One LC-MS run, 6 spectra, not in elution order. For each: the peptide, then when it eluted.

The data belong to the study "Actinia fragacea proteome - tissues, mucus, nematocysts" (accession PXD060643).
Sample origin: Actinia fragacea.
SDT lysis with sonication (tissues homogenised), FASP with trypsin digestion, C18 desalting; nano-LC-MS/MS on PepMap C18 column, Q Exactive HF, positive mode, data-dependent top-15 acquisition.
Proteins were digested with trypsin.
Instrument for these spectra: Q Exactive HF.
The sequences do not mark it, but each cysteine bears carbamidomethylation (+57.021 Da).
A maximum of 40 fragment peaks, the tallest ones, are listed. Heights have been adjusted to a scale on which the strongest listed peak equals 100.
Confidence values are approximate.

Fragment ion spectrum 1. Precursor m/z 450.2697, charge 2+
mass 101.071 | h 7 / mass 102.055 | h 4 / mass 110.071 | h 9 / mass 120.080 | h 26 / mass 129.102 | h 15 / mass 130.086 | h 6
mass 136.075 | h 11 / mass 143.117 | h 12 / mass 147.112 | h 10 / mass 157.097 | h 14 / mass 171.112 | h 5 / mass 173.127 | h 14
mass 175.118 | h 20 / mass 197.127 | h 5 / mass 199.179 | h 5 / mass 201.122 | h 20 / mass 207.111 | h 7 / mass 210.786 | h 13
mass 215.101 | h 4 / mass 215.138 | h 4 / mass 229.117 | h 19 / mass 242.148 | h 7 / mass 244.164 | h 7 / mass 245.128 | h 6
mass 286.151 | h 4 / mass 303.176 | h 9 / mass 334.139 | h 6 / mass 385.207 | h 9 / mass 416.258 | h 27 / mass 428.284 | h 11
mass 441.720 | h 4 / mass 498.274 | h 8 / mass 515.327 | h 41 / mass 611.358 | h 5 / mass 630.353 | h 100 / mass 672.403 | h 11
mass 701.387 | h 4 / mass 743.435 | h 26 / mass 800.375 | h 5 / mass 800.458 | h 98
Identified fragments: y1 = 175.118, y2 = 303.176, y3 = 416.258, y4 = 515.327, y5 = 630.353, y6 = 743.435, y7 = 800.458, b2 = 157.097, b4 = 385.207, y2-NH3 = 286.151, a2 = 129.102, internal GI-CO = 143.117, internal GI = 171.112, internal ID-CO = 201.122, internal DV = 215.101, internal ID = 229.117, internal LQ = 242.148, Q immonium = 101.071
Call: VGIDVLQR - firm
Retention time: 38.8 min

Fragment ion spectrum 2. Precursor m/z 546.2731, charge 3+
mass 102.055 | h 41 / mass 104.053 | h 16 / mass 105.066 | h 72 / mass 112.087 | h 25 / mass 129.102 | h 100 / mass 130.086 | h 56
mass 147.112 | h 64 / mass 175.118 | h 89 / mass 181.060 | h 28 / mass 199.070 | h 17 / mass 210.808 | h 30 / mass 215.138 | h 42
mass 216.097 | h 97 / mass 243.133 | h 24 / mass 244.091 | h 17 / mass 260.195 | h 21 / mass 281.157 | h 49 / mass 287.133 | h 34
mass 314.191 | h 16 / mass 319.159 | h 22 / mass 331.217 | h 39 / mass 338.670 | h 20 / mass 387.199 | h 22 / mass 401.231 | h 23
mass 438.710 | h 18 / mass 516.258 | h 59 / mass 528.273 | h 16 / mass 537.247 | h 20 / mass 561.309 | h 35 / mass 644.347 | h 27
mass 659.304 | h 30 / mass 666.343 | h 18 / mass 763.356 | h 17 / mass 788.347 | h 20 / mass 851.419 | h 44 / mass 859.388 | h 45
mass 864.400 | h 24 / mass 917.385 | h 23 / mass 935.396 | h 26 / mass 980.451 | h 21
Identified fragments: y1 = 147.112, y2 = 260.195, y6 = 763.356, y7 = 864.400, b3 = 401.231, b4 = 516.258, b5 = 644.347, b6 2+ = 387.199, y1-H2O = 129.102, y1-NH3 = 130.086, E immonium = 102.055, M immonium = 104.053, R-NH3 immonium = 112.087
Call: RLMDKETENEMLK - firm
Retention time: 22.6 min

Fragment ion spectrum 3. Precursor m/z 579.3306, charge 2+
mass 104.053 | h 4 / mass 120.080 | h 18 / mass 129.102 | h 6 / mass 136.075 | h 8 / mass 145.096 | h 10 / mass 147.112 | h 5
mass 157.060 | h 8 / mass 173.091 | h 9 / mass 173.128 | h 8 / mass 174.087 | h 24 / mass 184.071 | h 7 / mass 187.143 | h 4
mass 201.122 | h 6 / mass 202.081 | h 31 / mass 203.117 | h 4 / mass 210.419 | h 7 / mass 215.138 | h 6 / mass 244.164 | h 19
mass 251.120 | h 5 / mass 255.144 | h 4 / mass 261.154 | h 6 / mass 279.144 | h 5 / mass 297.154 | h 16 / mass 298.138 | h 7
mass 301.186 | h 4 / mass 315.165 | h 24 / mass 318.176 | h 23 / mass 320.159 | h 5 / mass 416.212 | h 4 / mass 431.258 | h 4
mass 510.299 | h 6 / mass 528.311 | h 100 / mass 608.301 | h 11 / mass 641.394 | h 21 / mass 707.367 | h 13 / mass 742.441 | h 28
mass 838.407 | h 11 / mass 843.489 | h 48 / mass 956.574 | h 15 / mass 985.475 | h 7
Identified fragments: y1 = 147.112, y3 = 261.154, y4 = 318.176, y5 = 431.258, y6 = 528.311, y7 = 641.394, y8 = 742.441, y9 = 843.489, y10 = 956.574, b2 = 202.081, b3 = 315.165, b4 = 416.212, y1-H2O = 129.102, b2-H2O = 184.071, b3-H2O = 297.154, b3-NH3 = 298.138, a2 = 174.087, internal SL-CO = 173.128, internal LT-CO = 187.143, internal SL = 201.122, internal LT = 215.138
Call: NSLTTLPLGGGK - firm
Retention time: 40.4 min

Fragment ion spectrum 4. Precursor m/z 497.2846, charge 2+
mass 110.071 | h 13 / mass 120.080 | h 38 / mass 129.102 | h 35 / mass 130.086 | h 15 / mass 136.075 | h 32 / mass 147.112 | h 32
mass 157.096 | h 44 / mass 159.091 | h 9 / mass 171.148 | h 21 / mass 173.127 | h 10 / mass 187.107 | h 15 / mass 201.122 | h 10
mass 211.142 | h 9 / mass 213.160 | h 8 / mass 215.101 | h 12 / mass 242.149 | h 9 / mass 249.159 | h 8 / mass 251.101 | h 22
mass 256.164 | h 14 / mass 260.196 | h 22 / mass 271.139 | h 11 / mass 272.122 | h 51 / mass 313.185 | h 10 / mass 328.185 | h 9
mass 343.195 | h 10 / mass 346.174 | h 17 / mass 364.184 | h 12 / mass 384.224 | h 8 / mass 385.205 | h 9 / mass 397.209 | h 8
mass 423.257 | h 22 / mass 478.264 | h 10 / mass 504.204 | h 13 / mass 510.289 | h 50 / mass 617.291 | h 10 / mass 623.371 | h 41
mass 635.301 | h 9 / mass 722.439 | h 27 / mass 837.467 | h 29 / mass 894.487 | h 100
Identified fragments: y1 = 147.112, y6 = 722.439, y7 = 837.467, y8 = 894.487, b2 = 157.096, b3 = 272.122, b4 = 385.205, y1-NH3 = 130.086, y4-H2O = 478.264, a2 = 129.102, internal VS = 187.107, Y immonium = 136.075
Call: VGDIIYVSK - firm
Retention time: 48.7 min

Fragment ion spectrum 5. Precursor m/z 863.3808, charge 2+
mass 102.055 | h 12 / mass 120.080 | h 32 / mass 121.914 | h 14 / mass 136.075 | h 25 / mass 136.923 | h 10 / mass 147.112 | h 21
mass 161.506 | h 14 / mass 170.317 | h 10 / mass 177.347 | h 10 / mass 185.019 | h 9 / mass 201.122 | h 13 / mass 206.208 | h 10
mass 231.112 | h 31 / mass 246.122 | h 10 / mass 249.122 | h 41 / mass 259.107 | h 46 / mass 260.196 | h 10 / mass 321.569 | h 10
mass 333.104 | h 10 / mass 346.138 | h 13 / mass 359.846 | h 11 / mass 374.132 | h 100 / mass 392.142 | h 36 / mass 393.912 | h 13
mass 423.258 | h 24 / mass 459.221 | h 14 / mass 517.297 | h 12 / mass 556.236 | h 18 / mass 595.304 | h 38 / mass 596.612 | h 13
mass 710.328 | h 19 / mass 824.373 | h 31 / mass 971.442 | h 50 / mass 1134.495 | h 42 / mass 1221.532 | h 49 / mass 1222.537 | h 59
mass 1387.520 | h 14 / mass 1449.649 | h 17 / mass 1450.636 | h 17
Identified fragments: y1 = 147.112, y2 = 260.196, y3 = 423.258, y5 = 595.304, y6 = 710.328, y7 = 824.373, y8 = 971.442, y9 = 1134.495, y10 = 1221.532, y12 = 1449.649, b3 = 392.142, b2-H2O = 259.107, b3-H2O = 374.132, a1 = 102.055, a2 = 249.122, internal LS = 201.122, F immonium = 120.080, Y immonium = 136.075, y10 iso1 = 1222.537
Call: EFDLSYFNDGDYIK - good
Retention time: 69.7 min

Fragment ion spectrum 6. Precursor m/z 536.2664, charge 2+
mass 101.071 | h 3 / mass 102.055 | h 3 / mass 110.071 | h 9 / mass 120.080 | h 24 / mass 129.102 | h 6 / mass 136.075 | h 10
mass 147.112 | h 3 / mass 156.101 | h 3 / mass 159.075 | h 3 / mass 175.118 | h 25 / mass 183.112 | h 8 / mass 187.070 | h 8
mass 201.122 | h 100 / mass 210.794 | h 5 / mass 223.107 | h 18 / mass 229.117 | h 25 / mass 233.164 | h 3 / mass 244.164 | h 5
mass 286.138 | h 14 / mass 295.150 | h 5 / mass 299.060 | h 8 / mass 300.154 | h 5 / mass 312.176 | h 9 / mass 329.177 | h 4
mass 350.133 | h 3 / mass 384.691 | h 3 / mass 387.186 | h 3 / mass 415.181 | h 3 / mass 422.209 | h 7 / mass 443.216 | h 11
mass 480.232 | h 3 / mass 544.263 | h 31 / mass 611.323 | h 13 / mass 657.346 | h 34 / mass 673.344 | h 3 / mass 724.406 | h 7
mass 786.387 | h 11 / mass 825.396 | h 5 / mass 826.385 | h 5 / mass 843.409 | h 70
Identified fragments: y1 = 175.118, y2 = 312.176, y3 = 443.216, y4 = 544.263, y5 = 657.346, y5 2+ = 329.177, y6 = 786.387, y7 = 843.409, y7 2+ = 422.209, b2 = 229.117, b3 = 286.138, b4 = 415.181, y2-NH3 = 295.150, y6-H2O 2+ = 384.691, y7-H2O = 825.396, y7-NH3 = 826.385, a2 = 201.122, a4 = 387.186, internal GE-CO = 159.075, internal GE = 187.070, internal LGE = 300.154, E immonium = 102.055, H immonium = 110.071
Call: DLGELTMHR - firm
Retention time: 31.6 min